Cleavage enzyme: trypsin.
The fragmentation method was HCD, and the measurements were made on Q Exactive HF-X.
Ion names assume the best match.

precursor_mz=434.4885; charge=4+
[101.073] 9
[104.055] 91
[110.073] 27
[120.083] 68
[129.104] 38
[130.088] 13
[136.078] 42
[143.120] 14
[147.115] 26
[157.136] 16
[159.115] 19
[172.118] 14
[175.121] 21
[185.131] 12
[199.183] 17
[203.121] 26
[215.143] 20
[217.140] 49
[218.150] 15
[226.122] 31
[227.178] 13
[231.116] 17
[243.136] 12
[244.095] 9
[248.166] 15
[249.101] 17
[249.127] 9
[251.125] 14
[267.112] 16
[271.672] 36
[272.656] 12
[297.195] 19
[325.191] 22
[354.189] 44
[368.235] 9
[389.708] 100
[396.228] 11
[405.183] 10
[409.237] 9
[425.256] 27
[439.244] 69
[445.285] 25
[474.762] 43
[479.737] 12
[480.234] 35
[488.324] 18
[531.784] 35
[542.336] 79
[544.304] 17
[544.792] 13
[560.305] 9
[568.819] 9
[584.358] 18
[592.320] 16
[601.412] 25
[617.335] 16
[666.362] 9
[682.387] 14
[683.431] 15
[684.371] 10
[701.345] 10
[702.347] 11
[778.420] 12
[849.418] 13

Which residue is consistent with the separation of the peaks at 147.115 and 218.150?
The step is 71.035; alanine (A) has residue mass 71.037 and matches it.

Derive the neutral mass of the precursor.
1733.925 Da, i.e. (m/z − 1.00728) × 4.

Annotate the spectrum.
147.115: y1
218.150: y2
159.115: y3(2+)
445.285: y5
542.336: y6
271.672: y6(2+)
544.304: b5
272.656: b5(2+)
354.189: b6(2+)
389.708: b7(2+)
439.244: b8(2+)
474.762: b9(2+)
531.784: b10(2+)
129.104: y1-18
130.088: y1-17
701.345: b14-17(2+)
226.122: int. PGA
325.191: int. PGAV
396.228: int. PGAVA
104.055: imm(M)
110.073: imm(H)
136.078: imm(Y)

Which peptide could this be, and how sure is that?
1. HGVIHYAVANMPGAVAK | very high, 99%

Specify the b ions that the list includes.
b5, b6, b7, b8, b9 and b10.

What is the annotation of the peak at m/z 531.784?
m/z 531.784 is assigned as b10(2+), that is, the first 10 residues (HGVIHYAVAN), charge 2+.

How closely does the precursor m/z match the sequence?
The calculated m/z comes out at 434.4832, for an error of +12.3 ppm.

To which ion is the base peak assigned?
m/z 389.708 corresponds to b7(2+), i.e. the first 7 residues (HGVIHYA), charge 2+.